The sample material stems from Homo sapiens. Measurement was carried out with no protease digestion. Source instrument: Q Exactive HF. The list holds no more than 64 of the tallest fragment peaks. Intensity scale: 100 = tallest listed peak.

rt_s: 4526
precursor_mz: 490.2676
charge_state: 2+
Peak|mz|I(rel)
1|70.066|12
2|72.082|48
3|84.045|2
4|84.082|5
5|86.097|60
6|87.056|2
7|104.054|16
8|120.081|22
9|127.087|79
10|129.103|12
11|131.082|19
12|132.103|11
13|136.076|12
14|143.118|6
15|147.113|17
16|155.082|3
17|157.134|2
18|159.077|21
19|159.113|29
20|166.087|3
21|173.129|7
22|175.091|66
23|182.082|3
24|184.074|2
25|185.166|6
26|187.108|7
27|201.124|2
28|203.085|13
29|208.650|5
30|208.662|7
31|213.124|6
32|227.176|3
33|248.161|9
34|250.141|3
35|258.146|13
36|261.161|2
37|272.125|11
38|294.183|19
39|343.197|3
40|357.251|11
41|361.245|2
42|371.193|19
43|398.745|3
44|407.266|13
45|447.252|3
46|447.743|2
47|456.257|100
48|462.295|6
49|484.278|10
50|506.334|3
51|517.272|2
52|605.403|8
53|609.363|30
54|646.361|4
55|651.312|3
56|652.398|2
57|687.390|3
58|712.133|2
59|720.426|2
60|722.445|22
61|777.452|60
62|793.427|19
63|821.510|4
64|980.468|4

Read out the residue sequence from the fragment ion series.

With m/z 490.2676 and charge 2+, the precursor has a neutral mass of 978.521 Da.

y series, read from the C-terminus, starting from water plus a proton (19.018):
y1 147.113: +128.095 = K
y2 294.183: +147.070 = F
y3 407.266: +113.083 = L/I
y4 506.334: +99.068 = V
y5 605.403: +99.069 = V
y6 720.426: +115.023 = D
y7 777.452: +57.026 = G
Remainder from the last y ion to MH+: 202.08 = a gap (could be A + M, or C + V, or D + S, or T + T, in either order)

Sequence with mass gaps: <202.08>GDVVLFK. Leu and Ile weigh the same, so both are written L.

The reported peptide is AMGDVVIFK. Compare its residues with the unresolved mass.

202.08: AM, 202.078 by calculation
The whole peptide comes to 978.521 Da, against 978.521 measured.

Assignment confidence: 0.99
Peak labels:
- 147.113: y1
- 294.183: y2
- 407.266: y3
- 506.334: y4
- 605.403: y5
- 720.426: y6
- 777.452: y7
- 203.085: b2
- 129.103: y1-H2O
- 175.091: a2
- 272.125: int(GDV)
- 371.193: int(GDVV)
- 72.082: Imm-V
- 84.082: Imm-K-NH3
- 86.097: Imm-L/I
- 104.054: Imm-M
- 120.081: Imm-F